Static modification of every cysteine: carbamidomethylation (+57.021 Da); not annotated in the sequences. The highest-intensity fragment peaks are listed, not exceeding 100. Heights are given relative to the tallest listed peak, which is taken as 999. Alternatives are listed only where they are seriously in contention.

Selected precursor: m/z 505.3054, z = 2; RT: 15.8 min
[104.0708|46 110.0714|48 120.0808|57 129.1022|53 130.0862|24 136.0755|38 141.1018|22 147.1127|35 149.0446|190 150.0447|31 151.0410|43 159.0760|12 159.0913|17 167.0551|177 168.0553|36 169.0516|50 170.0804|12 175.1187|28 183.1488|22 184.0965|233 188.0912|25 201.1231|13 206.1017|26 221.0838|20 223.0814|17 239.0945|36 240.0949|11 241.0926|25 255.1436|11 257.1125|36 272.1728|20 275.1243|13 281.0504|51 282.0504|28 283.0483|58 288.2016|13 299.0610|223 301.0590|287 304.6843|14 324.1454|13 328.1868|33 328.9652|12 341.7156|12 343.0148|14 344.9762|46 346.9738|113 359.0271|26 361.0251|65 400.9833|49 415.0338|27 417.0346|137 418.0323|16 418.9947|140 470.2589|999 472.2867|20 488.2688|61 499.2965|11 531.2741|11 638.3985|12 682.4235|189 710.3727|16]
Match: VK[+100.0160]PIVTPR
Estimated confidence: 0.90
Could also be: n/a
PTMs: succinylation on K2
Mass error: -0.5 ppm
Share of listed intensity explained: 8%
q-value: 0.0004
Protein: Guanine deaminase (Gda, Q9R111)
Location: 206-213
What each peak is:
y1: 175.12
y2-NH3: 255.14
y2: 272.17
b2: 328.19
y6++: 341.72
y4: 472.29
y6: 682.42

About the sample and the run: The analysed material came from Mus musculus. Sample conditions: strain: C57BL/6; material: brain tissue; treatment: sham (saline injection); time: 3 days after surgery; extract: succinyllysine-enriched peptides. Proteins were cut into peptides with trypsin. Tandem mass spectra were obtained on Q Exactive HF by means of HCD fragmentation.